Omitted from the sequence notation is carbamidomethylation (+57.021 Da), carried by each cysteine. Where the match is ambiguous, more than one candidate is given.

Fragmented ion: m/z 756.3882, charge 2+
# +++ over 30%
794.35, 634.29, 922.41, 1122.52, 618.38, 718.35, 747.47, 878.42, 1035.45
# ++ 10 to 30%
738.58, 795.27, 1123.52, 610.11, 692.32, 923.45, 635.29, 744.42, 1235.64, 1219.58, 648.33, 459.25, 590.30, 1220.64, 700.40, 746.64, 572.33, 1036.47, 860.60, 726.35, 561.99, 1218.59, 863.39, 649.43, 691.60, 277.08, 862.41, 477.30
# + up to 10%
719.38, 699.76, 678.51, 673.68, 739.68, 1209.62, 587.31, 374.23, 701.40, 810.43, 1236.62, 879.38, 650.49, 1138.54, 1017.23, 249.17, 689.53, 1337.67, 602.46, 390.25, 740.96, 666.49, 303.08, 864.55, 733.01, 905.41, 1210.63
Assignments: 303.08 [y2 +QR], 374.23 [y3 +A], 634.29 [y5 +PY], 794.35 [y6 +C], 922.41 [y7 +Q], 1035.45 [y8 +L], 1122.52 [y9 +S], 561.99 [y9^2+], 1235.64 [y10 +L], 618.38 [y10^2+], 699.76 [y11^2+ +Y], 277.08 [b2 +LY], 390.25 [b3 +L], 477.30 [b4 +S], 590.30 [b5 +L], 718.35 [b6 +Q], 878.42 [b7 +C], 1138.54 [b9 +PY], 1209.62 [b10 +A], 1337.67 [b11 +Q], 905.41 [y7-NH3], 1218.59 [y10-NH3], 459.25 [b4-H2O], 572.33 [b5-H2O], 700.40 [b6-H2O], 249.17 [a2], 747.47 [p-H2O^2+], 635.29 [y5 13C], 719.38 [b6 13C], 795.27 [y6 13C], 879.38 [b7 13C], 923.45 [y7 13C], 1036.47 [y8 13C], 1123.52 [y9 13C], 1210.63 [b10 13C], 1236.62 [y10 13C]
ID: LYLSLQCPYAQR
Chance of being right: 0.99
Monoisotopic mass: 1510.7602 Da
Bonds covered: 10 of 11
From protein: GST N-terminal domain-containing protein (KP509_26G020600, A0A8T2RK72)
Residues: 28-39
Precursor neutral mass: 1510.762 Da
Residues the ladder does not order: P8-Y9

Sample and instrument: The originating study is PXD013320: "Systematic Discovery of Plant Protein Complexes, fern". Taxon: Ceratopteris richardii. Frozen fronds powdered, extracted in Tris/NaCl/NP40 buffer, fractionated by SEC (BioSep SEC-s4000), SP3 bead digestion with trypsin, C18 desalting, Orbitrap Fusion data-dependent CID, 75 min gradient. The sample: run type: fraction series; material: frond extract; extract: native extract, size exclusion chromatography. Proteolytic enzyme: trypsin. What were the spectra measured on? Orbitrap Fusion. MS2 resolution: low (0.5 m/z tolerance).